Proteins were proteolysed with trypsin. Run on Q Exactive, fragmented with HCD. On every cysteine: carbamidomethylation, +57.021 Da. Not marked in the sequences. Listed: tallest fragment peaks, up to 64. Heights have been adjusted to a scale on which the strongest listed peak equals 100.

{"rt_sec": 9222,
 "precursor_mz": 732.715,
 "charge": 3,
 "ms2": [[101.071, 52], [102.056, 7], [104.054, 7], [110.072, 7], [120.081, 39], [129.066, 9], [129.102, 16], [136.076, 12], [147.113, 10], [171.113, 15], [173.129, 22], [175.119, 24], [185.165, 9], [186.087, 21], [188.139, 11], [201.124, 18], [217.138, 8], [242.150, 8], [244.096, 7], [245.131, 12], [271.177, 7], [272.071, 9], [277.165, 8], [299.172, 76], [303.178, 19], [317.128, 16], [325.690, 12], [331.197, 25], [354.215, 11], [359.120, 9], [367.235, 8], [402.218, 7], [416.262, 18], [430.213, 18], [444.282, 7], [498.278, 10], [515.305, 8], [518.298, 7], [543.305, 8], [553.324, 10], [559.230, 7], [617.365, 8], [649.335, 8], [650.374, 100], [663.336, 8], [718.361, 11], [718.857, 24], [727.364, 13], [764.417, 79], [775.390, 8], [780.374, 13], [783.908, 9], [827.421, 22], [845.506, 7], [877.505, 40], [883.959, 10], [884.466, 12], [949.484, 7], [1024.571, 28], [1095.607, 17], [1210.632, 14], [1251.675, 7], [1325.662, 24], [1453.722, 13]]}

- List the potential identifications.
    LGQMLSIQDDAFINPHLQR	high, 99%

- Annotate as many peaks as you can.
  y(5) (650.374) | y(6) (764.417) | b(3) (299.172) | immonium Q (101.071) | y(7) (877.505) | immonium F (120.081) | y(8) (1024.571) | y(11) (1325.662) | y(12)-17(2+) (718.857) | y(1) (175.119) | int LS-28 (173.129) | y(14)(2+) (827.421) | int GQ (186.087) | y(2) (303.178) | y(3) (416.262) | b(4) (430.213) | int LS (201.124) | y(9) (1095.607) | int GQM (317.128) | b(2) (171.113) | y(10) (1210.632) | y(12)(2+) (727.364) | y(12) (1453.722) | y(5)(2+) (325.690) | int ML (245.131) | y(15)(2+) isotope (884.466) | y(12)-18(2+) (718.361) | y(4) (553.324) | y(15)(2+) (883.959) | y(13)(2+) (783.908) | int QDD (359.120) | y(4)(2+) (277.165) | int ML-28 (217.138) | y(13)-17(2+) (775.390) | int IQ (242.150) | y(11)(2+) (663.336) | a(3) (271.177) | immonium M (104.054) | a(4) (402.218) | immonium H (110.072) | y(16)(2+) (949.484)